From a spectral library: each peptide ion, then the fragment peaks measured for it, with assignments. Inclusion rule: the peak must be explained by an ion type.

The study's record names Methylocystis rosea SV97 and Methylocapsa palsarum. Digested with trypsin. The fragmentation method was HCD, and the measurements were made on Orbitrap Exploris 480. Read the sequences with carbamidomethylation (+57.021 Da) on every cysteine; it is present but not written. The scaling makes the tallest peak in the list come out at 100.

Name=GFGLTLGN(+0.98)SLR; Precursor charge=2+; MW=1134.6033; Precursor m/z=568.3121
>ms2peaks
peak 120.081 45 (imm(F));
peak 143.119 10 (internal GL-CO);
peak 171.113 6 (internal GL);
peak 175.120 13 (y1);
peak 177.103 46 (a2);
peak 187.145 7 (internal LT-CO);
peak 205.098 22 (b2);
peak 215.141 8 (internal LT);
peak 262.120 65 (b3);
peak 375.238 37 (y3);
peak 448.260 6 (a5);
peak 458.244 6 (b5-H2O);
peak 476.256 6 (b5);
peak 490.270 13 (y4);
peak 547.286 69 (y5);
peak 559.311 14 (p-H2O++);
peak 660.371 61 (y6);
peak 761.419 100 (y7);
peak 931.526 41 (y9)
$$$$
Chance of being right: 0.99